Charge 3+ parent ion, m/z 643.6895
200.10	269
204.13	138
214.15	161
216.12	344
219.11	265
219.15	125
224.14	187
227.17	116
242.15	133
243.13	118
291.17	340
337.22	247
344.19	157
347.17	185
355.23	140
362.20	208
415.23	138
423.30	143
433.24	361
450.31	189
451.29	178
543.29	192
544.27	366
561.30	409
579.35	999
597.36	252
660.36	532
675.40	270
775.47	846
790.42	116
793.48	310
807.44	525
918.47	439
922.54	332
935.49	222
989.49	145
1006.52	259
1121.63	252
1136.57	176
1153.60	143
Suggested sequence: [-17.0265]-QILIEPVFAQFVQAASGK
ID confidence: near certain, 99%
Chemical formula: C91H141N21O25 | Mass error: +3.1 ppm | Matched intensity: 55% | Order taken from the database: Q1-I4, E5-V7, G17-K18
Fragment ions:
200.10	269 int. AQ
204.13	138 y2+
214.15	161 unknown
216.12	344 unknown
219.11	265 int. FA
219.15	125 unknown
224.14	187 unknown
227.17	116 int. IL
242.15	133 unknown
243.13	118 int. IE
291.17	340 y3+
337.22	247 unknown
344.19	157 y4-H2O+
347.17	185 int. FAQ
355.23	140 unknown
362.20	208 y4+
415.23	138 y5-H2O+
423.30	143 a4+
433.24	361 y5+
450.31	189 unknown
451.29	178 b4+
543.29	192 y6-H2O+
544.27	366 y6-NH3+
561.30	409 y6+
579.35	999 unknown
597.36	252 unknown
660.36	532 y7+
675.40	270 unknown
775.47	846 unknown
790.42	116 unknown
793.48	310 unknown
807.44	525 y8+
918.47	439 y9-NH3+
922.54	332 unknown
935.49	222 y9+
989.49	145 y10-NH3+
1006.52	259 y10+
1121.63	252 unknown
1136.57	176 y11-NH3+
1153.60	143 y11+

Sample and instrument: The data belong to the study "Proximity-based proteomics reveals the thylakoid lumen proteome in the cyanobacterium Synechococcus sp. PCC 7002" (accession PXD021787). Species in the dataset: Synechococcus sp. and Picosynechococcus sp. PCC 7002. APEX2 proximity labelling was used to map the thylakoid lumen proteome of the cyanobacterium Synechococcus sp. PCC 7002. Biotinylated proteins from cells expressing lumen-targeted PsbU-APEX2 were compared with those from cells expressing cytoplasmic GFP-APEX2 (two independent samples each) by label-free proteomics. Enzyme: trypsin. MS instrument: Q Exactive HF-X. Fragment peaks have been charge-reduced to 1+ wherever their charge could be determined.